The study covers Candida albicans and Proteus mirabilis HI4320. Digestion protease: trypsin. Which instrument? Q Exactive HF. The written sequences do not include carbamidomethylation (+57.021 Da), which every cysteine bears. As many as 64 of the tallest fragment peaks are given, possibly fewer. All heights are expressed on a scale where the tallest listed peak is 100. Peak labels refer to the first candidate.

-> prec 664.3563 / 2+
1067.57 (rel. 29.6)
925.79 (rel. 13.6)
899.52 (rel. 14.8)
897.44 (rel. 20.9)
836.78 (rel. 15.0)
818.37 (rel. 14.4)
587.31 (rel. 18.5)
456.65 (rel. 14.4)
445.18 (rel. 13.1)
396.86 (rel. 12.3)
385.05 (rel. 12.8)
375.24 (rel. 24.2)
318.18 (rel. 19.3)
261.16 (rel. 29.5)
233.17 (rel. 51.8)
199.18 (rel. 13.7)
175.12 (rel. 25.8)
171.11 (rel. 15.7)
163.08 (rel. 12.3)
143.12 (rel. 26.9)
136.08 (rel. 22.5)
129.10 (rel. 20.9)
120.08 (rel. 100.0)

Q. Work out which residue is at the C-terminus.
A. Arginine, R.

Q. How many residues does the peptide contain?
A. Residues: 11.

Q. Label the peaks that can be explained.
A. imm. F = 120.08 | imm. Y = 136.08 | int(IG-CO) = 143.12 | int(IG) = 171.11 | y1 = 175.12 | a2 = 233.17 | b2 = 261.16 | b3 = 318.18 | y3 = 375.24 | y5 = 587.31 | y7 = 897.44 | y9 = 1067.57

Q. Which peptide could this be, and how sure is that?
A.
  FIGLFYPDSIR (99%)

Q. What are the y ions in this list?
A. y1, y3, y5, y7 and y9.

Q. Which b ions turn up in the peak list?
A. b2 and b3.

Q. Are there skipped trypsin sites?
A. None present.

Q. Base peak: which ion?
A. Ion: imm. F. m/z: 120.08. Corresponds to the immonium ion of phenylalanine.